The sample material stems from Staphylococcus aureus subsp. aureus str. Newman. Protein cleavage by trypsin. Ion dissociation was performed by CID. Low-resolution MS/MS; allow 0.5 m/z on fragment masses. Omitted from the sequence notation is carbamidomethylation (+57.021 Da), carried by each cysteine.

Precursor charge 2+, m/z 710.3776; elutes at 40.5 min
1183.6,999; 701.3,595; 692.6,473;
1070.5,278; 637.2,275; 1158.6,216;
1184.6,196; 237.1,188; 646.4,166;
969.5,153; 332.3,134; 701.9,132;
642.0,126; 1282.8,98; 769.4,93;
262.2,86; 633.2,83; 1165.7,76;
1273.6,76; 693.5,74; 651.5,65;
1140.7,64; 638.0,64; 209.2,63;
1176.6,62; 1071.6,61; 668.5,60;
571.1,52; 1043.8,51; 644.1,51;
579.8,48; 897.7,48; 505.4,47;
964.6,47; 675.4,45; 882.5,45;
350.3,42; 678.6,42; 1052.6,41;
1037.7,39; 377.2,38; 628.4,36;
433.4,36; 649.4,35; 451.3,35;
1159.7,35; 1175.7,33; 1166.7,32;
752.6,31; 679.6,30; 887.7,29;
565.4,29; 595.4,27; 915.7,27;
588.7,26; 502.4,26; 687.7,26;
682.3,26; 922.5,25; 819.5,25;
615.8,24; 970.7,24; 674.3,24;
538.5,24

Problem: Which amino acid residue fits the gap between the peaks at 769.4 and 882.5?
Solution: The match is leucine or isoleucine (L/I): gap 113.1, residue mass 113.1.

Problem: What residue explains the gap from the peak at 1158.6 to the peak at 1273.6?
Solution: Subtraction gives 115.0, which matches the residue mass of aspartate (D) (115.0).

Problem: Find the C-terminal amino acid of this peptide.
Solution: K, lysine.

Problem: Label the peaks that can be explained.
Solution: 262.2 = y2 +DK, 377.2 = y3 +D, 505.4 = y4 +K, 769.4 = y6 +TY, 882.5 = y7 +I, 969.5 = y8 +S, 1070.5 = y9 +T, 1183.6 = y10 +L, 1282.8 = y11 +V, 642.0 = y11++, 237.1 = b2 +HV, 350.3 = b3 +L, 451.3 = b4 +T, 651.5 = b6 +SI, 915.7 = b8 +TY, 1158.6 = b10 +KD, 1273.6 = b11 +D, 1052.6 = y9-H2O, 1165.7 = y10-H2O, 332.3 = b3-H2O, 433.4 = b4-H2O, 1140.7 = b10-H2O, 209.2 = a2, 701.3 = precursor-H2O++, 970.7 = y8 isotope, 1071.6 = y9 isotope, 1159.7 = b10 isotope, 1166.7 = y10-H2O isotope, 1184.6 = y10 isotope

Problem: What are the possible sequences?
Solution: HVLTSITYKDDK
Confidence: near certain, 99%
Other candidates: n/a

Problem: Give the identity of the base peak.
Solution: The m/z 1183.6 peak is y10, meaning the last 10 residues (LTSITYKDDK), charge 1+.